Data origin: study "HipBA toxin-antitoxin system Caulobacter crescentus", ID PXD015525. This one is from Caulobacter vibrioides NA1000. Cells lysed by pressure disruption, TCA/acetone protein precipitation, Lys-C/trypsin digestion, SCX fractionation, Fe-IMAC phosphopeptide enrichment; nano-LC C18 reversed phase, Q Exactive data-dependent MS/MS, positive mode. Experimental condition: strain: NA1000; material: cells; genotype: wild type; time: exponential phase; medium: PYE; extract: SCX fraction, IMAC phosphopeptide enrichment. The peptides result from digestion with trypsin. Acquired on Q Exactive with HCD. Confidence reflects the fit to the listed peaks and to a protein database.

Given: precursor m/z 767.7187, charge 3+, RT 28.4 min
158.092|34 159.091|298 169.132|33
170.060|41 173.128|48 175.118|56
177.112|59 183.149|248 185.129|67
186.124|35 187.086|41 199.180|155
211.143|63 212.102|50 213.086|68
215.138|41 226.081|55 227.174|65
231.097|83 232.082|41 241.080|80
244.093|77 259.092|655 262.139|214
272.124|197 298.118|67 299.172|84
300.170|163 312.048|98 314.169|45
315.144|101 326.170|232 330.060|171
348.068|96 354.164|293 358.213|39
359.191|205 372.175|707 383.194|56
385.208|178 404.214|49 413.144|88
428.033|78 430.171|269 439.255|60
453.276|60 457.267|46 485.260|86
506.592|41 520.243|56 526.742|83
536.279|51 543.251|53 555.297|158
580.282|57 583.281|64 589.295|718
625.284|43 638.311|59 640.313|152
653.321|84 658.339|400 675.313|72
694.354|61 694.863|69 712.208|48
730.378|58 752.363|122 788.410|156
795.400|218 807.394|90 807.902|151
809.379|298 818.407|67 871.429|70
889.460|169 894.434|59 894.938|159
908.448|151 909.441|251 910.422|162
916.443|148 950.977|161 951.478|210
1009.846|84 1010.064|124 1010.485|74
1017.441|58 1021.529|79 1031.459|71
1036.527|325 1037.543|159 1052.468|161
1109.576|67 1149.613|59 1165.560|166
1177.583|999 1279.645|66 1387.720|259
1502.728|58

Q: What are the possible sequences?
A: EELIWQDPIPAVDHPLADDK
Estimated confidence: confident
Other possibilities: none found

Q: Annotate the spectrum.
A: 159.091: immonium W | 231.097: a2 | 241.080: b2-H2O | 259.092: b2 | 262.139: y2 | 326.170: internal DPI | 354.164: b3-H2O | 372.175: b3 | 383.194: internal PAVD | 430.171: internal WQD | 457.267: a4 | 485.260: b4 | 543.251: internal IWQD | 589.295: y11²⁺ | 653.321: b5-H2O | 658.339: y6 | 795.400: y7 | 807.394: y15-NH3²⁺ | 807.902: y15-NH3²⁺+i | 910.422: y8 | 1177.583: y11 | 1387.720: y13